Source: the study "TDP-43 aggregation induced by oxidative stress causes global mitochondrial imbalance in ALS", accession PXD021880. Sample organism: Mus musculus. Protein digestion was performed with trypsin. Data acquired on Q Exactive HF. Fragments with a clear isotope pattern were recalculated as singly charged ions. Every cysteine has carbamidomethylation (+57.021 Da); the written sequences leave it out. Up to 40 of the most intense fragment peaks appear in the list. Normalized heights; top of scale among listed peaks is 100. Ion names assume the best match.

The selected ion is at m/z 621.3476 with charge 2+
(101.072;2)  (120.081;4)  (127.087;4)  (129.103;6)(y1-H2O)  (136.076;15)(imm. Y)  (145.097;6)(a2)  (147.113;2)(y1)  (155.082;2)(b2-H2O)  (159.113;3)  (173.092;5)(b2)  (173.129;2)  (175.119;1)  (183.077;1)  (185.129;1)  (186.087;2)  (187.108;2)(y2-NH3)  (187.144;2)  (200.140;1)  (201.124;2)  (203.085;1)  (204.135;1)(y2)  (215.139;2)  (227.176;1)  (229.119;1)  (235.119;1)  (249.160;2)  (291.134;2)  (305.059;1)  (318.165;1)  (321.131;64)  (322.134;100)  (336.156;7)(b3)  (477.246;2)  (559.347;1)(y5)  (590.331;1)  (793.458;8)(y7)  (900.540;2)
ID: TAYLPHELLGK, probability 99%
Monoisotopic mass: 1240.6816 Da
Matched intensity: 21%
Bond coverage: 6 of 10
From protein: Small ribosomal subunit protein mS29 (Dap3, Q9ER88)
Residues: 314-324
Precursor neutral mass: 1240.681 Da
Order not fixed by the main ion series: T1-A2, P5-H6, E7-L9